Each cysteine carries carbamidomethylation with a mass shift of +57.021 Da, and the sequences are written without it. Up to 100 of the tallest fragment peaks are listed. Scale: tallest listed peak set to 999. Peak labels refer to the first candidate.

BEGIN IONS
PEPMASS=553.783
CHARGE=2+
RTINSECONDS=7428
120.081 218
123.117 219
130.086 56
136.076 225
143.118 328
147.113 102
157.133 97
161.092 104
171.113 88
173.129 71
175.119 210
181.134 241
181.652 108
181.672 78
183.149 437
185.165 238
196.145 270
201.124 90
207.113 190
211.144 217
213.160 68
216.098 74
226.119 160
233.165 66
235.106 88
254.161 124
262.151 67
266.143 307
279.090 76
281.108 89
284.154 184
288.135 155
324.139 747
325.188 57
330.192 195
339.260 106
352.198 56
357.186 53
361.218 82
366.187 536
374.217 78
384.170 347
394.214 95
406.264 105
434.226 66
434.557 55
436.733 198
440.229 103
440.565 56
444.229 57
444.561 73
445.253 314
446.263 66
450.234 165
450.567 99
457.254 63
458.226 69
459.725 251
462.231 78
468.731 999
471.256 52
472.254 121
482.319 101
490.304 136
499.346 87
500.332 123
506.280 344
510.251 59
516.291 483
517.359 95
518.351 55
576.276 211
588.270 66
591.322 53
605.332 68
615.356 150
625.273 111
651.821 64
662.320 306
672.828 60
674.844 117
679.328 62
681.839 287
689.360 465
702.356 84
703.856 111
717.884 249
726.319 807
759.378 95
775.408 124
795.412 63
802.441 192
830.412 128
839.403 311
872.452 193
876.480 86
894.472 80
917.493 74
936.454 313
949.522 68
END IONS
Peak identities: 147.113 y1, 625.273 y5, 726.319 y6, 839.403 y7, 936.454 y8, 468.731 y8++, 171.113 b2, 130.086 y1-NH3, 201.124 y2-NH3, 662.320 y6-CH4SO, 775.408 y7-CH4SO, 872.452 y8-CH4SO, 436.733 y8-CH4SO++, 459.725 y8-H2O++, 143.118 a2
Plausible peptides:
#1 GIPLTMEM[Oxidation]AK (prob. 60%)
#2 GIPLTM[Oxidation]EMAK (prob. 40%)
Protein: Methoxy mycolic acid synthase MmaA3 (mmaA3, P0CH91); Residues: 187-196; Taxon: Mycobacterium tuberculosis
Probable second peptide in the scan: AYLYGLM[Oxidation]AGGEAGVNR, charge 3, m/z 553.27; its peaks: 175.119 y1, 235.106 b2, 445.253 y4, 516.291 y5, 702.356 y7, 759.378 y8, 830.412 y9

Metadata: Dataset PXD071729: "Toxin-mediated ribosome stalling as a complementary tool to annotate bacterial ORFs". The origin of the sample is Mycobacterium tuberculosis H37Rv. Enzyme: trypsin. Source instrument: Orbitrap Eclipse.